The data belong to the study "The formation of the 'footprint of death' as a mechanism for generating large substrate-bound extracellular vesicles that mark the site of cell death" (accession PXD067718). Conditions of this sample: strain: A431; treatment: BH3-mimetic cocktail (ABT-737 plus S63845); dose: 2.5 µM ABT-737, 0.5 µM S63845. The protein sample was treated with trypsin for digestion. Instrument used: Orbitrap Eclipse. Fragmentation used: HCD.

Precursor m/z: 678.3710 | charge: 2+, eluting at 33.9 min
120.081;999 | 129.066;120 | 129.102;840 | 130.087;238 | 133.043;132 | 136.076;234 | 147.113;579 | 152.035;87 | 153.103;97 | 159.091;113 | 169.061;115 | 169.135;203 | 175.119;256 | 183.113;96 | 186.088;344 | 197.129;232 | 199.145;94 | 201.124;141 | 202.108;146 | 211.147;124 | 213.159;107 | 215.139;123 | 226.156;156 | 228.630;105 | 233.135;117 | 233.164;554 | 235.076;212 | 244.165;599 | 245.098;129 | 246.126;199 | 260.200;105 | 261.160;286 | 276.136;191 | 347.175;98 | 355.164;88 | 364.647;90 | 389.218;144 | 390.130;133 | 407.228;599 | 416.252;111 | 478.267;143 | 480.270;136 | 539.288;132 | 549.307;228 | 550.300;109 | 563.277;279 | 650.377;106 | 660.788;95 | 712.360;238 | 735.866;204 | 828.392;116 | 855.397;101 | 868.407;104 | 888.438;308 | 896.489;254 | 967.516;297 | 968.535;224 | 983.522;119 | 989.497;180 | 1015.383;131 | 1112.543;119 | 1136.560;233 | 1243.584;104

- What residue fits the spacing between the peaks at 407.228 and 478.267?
  It works out to 71.039, which fits alanine (A) (residue mass 71.037).

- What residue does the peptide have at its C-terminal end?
  Lysine, i.e. K.

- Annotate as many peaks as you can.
  y1: 147.113
y3: 407.228
y4: 478.267
y5: 549.307
y6: 712.360
y8: 896.489
y9: 967.516
b2: 261.160
b3: 389.218
y1-H2O: 129.102
y1-NH3: 130.087
a2: 233.164
imm. F: 120.081
imm. Y: 136.076

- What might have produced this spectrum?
  IFQAALYAAPYK - 0.98

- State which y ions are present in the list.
  y1, y3, y4, y5, y6, y8 and y9.

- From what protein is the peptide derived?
  Glycolipid transfer protein (GLTP, Q9NZD2), residues 147 to 158.